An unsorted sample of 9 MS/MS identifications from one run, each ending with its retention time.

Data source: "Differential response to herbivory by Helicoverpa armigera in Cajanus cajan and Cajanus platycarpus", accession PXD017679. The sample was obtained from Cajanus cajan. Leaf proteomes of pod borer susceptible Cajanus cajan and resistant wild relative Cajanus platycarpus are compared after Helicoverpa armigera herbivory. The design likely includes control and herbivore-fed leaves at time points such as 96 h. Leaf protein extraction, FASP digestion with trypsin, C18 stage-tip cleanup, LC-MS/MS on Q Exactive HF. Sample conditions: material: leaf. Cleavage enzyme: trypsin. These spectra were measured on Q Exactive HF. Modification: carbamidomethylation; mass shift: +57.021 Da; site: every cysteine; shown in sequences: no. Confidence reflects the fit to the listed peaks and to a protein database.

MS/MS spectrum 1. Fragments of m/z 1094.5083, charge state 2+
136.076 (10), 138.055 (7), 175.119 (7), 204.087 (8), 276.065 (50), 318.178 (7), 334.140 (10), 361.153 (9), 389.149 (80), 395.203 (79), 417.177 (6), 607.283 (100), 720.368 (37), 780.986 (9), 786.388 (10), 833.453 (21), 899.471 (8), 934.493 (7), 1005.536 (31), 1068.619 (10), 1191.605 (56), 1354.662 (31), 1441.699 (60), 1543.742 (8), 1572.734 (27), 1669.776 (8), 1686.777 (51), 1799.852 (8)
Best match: CDLINMSYGEATLLPDYGR
Probability: 99%
Peak identities: 136.08 is imm(Y), 175.12 is y(1), 276.07 is b(2), 361.15 is a(3), 389.15 is b(3), 395.20 is y(3), 607.28 is y(5), 720.37 is y(6), 833.45 is y(7), 934.49 is y(8), 1005.54 is y(9), 1191.61 is y(11), 1354.66 is y(12), 1441.70 is y(13), 1572.73 is y(14), 1686.78 is y(15), 1799.85 is y(16)
Eluted at 96.5 min

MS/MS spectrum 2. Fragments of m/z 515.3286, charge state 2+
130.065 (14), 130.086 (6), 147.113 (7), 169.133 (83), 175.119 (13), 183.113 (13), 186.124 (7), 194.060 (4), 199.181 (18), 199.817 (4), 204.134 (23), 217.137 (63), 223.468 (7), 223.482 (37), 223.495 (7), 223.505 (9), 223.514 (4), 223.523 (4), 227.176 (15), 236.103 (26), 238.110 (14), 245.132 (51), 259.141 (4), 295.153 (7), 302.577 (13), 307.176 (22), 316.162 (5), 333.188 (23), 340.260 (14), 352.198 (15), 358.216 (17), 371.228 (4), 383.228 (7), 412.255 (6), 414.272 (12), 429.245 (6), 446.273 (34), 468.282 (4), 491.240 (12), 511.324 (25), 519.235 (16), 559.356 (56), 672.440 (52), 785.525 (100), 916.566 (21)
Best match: LMLLLLGTR
Probability: 99%
Peak identities: 175.12 is y(1), 199.18 is int LL-CO, 217.14 is a(2), 227.18 is int LL, 245.13 is b(2), 259.14 is y(2)-NH3, 316.16 is y(3)-NH3, 333.19 is y(3), 340.26 is int LLL, 358.22 is b(3), 429.25 is y(4)-NH3, 446.27 is y(4), 559.36 is y(5), 672.44 is y(6), 785.53 is y(7), 916.57 is y(8)
Eluted at 100.5 min

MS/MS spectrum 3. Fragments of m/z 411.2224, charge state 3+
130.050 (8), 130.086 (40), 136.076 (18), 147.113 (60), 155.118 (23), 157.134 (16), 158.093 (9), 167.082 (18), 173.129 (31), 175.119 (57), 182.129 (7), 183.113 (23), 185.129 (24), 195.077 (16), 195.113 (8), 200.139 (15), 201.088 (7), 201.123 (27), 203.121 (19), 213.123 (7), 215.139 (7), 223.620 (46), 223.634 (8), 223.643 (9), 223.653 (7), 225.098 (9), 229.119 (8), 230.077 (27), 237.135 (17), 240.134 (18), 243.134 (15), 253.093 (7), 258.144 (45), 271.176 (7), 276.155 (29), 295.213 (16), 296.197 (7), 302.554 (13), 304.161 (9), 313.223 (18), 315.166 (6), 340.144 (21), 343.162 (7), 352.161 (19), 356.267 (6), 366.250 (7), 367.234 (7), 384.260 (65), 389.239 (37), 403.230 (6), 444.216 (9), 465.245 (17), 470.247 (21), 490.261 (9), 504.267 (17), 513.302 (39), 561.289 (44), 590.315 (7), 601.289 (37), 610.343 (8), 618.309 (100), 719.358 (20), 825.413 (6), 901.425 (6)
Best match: KALAETGGDLEK
Probability: 99%
Peak identities: 130.09 is y(1)-NH3, 147.11 is y(1), 157.13 is int AL-CO, 182.13 is b(2)-H2O, 183.11 is b(2)-NH3, 185.13 is int AL, 200.14 is b(2), 201.09 is int AE, 201.12 is int DL-CO, 215.14 is int LE-CO, 229.12 is int DL, 230.08 is int GGD, 243.13 is int LE, 258.14 is y(2)-H2O, 276.16 is y(2), 295.21 is b(3)-H2O, 296.20 is b(3)-NH3, 313.22 is b(3), 343.16 is int GGDL, 356.27 is a(4), 366.25 is b(4)-H2O, 367.23 is b(4)-NH3, 384.26 is b(4), 389.24 is y(3), 470.25 is b(10)-NH3++, 504.27 is y(4), 513.30 is b(5), 561.29 is y(5), 601.29 is y(6)-NH3, 618.31 is y(6), 719.36 is y(7), 825.41 is b(9)-H2O, 901.43 is y(9)-H2O
Eluted at 30.0 min

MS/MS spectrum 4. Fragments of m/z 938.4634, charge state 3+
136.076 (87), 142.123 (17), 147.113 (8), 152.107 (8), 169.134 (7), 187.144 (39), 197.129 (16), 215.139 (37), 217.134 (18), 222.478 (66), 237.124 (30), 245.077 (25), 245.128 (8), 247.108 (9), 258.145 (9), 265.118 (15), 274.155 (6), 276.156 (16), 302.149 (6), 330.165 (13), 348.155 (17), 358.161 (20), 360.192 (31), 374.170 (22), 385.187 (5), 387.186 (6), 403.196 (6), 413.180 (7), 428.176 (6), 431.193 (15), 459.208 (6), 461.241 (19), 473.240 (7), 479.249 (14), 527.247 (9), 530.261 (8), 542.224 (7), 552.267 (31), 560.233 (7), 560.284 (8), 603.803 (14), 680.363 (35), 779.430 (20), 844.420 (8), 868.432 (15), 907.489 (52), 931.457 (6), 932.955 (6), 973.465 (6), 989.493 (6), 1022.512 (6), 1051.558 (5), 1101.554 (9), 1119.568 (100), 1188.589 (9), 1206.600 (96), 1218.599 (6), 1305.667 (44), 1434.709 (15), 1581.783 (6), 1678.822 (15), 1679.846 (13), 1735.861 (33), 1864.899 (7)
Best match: LTYTLDEIEGPFEVSPDGAVKFEEK
Probability: 99%
Peak identities: 136.08 is imm(Y), 147.11 is y(1), 187.14 is a(2), 197.13 is b(2)-H2O, 215.14 is b(2), 217.13 is int PF-CO, 237.12 is int TY-CO, 245.08 is int DE, 245.13 is int PF, 247.11 is int TY-H2O, 258.15 is y(2)-H2O, 265.12 is int TY, 276.16 is y(2), 302.15 is int GPF, 330.17 is int TLD, 358.16 is int LDE, 360.19 is b(3)-H2O, 374.17 is int PFE, 387.19 is y(3)-H2O, 431.19 is int EGPF, 459.21 is int TLDE, 461.24 is b(4)-H2O, 473.24 is int PFEV, 479.25 is b(4), 552.27 is y(4), 560.28 is y(10)++, 603.80 is y(11)++, 680.36 is y(5), 779.43 is y(6), 868.43 is y(16)++, 907.49 is y(8), 932.96 is y(17)++, 989.49 is y(18)++, 1022.51 is y(9), 1101.55 is y(10)-H2O, 1119.57 is y(10), 1188.59 is y(11)-H2O, 1206.60 is y(11), 1218.60 is y(22)++, 1305.67 is y(12), 1434.71 is y(13), 1581.78 is y(14), 1678.82 is y(15), 1735.86 is y(16), 1864.90 is y(17)
Eluted at 97.1 min

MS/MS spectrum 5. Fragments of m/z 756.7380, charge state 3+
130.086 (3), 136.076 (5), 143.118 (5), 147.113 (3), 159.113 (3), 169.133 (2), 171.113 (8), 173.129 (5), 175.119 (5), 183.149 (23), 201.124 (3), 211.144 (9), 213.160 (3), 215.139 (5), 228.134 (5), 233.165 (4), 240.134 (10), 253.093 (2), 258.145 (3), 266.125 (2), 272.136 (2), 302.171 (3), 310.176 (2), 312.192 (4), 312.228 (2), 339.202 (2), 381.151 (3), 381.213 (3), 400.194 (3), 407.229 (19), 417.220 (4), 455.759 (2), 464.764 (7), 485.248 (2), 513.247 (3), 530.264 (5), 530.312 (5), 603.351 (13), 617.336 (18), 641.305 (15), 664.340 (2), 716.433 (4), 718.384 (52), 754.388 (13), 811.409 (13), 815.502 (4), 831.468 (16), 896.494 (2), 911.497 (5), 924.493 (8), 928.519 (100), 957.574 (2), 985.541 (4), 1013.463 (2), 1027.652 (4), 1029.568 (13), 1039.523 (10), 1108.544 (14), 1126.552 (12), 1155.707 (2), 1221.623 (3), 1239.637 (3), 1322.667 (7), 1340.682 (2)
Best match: LFDHQLGLDSLTPITSIQNR
Probability: 99%
Peak identities: 143.12 is int LG-CO, 171.11 is int LG, 173.13 is int SL-CO, 175.12 is y(1), 183.15 is int PI-CO, 201.12 is int SL, 211.14 is int PI, 215.14 is int LT, 233.17 is a(2), 253.09 is int DH, 266.13 is int HQ, 272.14 is y(2)-NH3, 302.17 is int SLT, 312.19 is int LTP, 381.15 is int DHQ, 400.19 is y(3)-NH3, 407.23 is y(7)-H2O++, 417.22 is y(3), 455.76 is y(8)-H2O++, 464.76 is y(8)++, 485.25 is a(4), 513.25 is b(4), 617.34 is y(5), 641.31 is b(5), 664.34 is y(12)-NH3++, 718.38 is y(6), 754.39 is b(6), 811.41 is b(7), 831.47 is y(7), 896.49 is a(8), 911.50 is y(8)-NH3, 924.49 is b(8), 928.52 is y(8), 1029.57 is y(9), 1039.52 is b(9), 1108.54 is b(10)-H2O, 1126.55 is b(10), 1221.62 is b(11)-H2O, 1239.64 is b(11), 1322.67 is b(12)-H2O, 1340.68 is b(12)
Eluted at 93.0 min

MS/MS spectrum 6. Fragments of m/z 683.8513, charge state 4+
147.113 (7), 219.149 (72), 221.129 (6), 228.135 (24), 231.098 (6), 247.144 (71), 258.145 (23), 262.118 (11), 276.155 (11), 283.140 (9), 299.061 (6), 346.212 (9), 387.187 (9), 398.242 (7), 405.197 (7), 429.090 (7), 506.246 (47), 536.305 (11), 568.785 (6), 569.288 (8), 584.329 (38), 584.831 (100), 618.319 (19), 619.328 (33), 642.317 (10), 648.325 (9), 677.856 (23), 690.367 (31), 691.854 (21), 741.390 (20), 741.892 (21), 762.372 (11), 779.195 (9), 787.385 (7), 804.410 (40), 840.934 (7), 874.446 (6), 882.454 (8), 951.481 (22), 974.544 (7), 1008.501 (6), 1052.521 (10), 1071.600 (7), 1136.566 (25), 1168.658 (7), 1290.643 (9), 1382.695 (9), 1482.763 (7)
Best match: VFVQPHYLHNFVQATFNALTEEK
Probability: 99%
Peak identities: 147.11 is y(1), 219.15 is a(2), 228.14 is int VQ, 231.10 is int TE, 247.14 is b(2), 258.15 is y(2)-H2O, 262.12 is int NF, 276.16 is y(2), 346.21 is b(3), 387.19 is y(3)-H2O, 405.20 is y(3), 506.25 is y(4), 618.32 is b(10)++, 619.33 is y(5), 648.33 is int PHYLH, 690.37 is y(6), 691.85 is b(11)++, 741.39 is b(12)++, 741.89 is b(12)++ isotope, 762.37 is int PHYLHN, 787.39 is y(7)-NH3, 804.41 is y(7), 840.93 is b(14)++, 882.45 is b(15)-H2O++, 951.48 is y(8), 1052.52 is y(9), 1382.70 is b(11)
Eluted at 105.8 min

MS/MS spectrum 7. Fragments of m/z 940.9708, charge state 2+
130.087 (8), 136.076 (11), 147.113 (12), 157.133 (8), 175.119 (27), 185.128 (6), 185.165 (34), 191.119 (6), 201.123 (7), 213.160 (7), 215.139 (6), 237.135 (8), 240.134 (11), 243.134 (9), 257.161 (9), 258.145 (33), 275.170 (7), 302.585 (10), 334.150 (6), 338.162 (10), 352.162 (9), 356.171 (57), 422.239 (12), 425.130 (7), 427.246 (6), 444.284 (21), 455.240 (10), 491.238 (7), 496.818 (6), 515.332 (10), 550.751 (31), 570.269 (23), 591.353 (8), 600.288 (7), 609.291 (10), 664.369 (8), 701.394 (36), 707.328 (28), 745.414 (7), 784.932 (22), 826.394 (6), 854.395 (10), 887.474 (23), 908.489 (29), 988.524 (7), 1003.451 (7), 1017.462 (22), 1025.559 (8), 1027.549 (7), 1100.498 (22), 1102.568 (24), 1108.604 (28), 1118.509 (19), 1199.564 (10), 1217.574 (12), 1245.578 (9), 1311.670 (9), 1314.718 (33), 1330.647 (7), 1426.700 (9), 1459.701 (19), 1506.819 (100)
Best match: AFHVDHFYTVLEFQK
Probability: 99%
Peak identities: 130.09 is y(1)-NH3, 136.08 is imm(Y), 147.11 is y(1), 185.17 is int VL-CO, 191.12 is a(2), 201.12 is int TV, 213.16 is int VL, 215.14 is int LE-CO, 237.14 is int HV, 243.13 is int LE, 257.16 is y(2)-H2O, 258.15 is y(2)-NH3, 275.17 is y(2), 338.16 is b(3)-H2O, 352.16 is int HVD, 356.17 is b(3), 422.24 is y(3), 427.25 is a(4), 455.24 is b(4), 550.75 is b(9)-H2O++, 570.27 is b(5), 600.29 is b(10)-H2O++, 609.29 is b(10)++, 664.37 is y(5), 707.33 is b(6), 826.39 is a(7), 854.40 is b(7), 1017.46 is b(8), 1027.55 is y(8), 1100.50 is b(9)-H2O, 1118.51 is b(9), 1199.56 is b(10)-H2O, 1217.57 is b(10), 1311.67 is y(10), 1330.65 is b(11), 1426.70 is y(11), 1459.70 is b(12)
Eluted at 81.7 min

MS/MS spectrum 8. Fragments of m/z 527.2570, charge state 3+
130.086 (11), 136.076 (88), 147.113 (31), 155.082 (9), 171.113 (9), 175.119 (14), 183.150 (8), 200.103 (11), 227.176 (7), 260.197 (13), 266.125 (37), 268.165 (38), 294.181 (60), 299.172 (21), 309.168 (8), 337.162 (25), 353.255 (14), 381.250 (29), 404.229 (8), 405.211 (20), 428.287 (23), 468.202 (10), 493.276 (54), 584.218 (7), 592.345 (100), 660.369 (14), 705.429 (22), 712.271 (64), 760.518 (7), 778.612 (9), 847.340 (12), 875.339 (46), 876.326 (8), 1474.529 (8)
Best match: AGHAMEDYLVAQFK
Probability: 99%
Peak identities: 130.09 is y(1)-NH3, 136.08 is imm(Y), 147.11 is y(1), 171.11 is int VA, 200.10 is int AQ, 266.13 is b(3), 294.18 is y(2), 299.17 is int VAQ, 309.17 is a(4), 337.16 is b(4), 404.23 is y(3)-H2O, 405.21 is y(3)-NH3, 468.20 is b(5), 493.28 is y(4), 592.35 is y(5), 705.43 is y(6), 712.27 is b(7), 847.34 is a(8), 875.34 is b(8)
Eluted at 74.3 min

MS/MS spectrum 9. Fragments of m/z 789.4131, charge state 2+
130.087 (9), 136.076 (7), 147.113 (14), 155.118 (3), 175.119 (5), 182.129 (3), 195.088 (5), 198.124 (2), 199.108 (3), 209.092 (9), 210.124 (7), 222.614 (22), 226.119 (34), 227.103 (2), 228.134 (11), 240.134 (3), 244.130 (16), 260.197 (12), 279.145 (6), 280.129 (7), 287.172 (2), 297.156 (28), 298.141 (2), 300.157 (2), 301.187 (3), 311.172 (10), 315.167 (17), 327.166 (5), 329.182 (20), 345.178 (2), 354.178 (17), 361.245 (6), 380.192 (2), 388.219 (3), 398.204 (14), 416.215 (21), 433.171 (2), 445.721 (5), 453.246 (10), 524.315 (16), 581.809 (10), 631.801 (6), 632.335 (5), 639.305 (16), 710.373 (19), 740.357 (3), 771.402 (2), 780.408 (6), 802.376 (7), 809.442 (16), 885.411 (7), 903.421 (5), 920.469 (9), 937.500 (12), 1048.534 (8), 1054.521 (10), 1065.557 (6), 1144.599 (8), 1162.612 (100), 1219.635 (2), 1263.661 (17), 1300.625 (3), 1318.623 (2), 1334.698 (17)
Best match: DKATPQQVADYTLK
Probability: 99%
Peak identities: 130.09 is y(1)-NH3, 136.08 is imm(Y), 147.11 is y(1), 199.11 is int TP, 226.12 is b(2)-H2O, 227.10 is b(2)-NH3, 228.13 is int QV, 244.13 is b(2), 260.20 is y(2), 287.17 is a(3), 297.16 is b(3)-H2O, 298.14 is b(3)-NH3, 301.19 is int KAT, 315.17 is b(3), 327.17 is int TPQ, 354.18 is int PQQ, 361.25 is y(3), 388.22 is a(4), 398.20 is b(4)-H2O, 416.22 is b(4), 453.25 is int PQQV, 581.81 is y(10)++, 632.34 is y(11)++, 710.37 is y(6), 780.41 is precursor-H2O++, 809.44 is y(7), 920.47 is y(8)-NH3, 937.50 is y(8), 1048.53 is y(9)-NH3, 1054.52 is b(10), 1065.56 is y(9), 1144.60 is y(10)-H2O, 1162.61 is y(10), 1263.66 is y(11), 1300.63 is b(12)-H2O, 1318.62 is b(12), 1334.70 is y(12)
Eluted at 51.2 min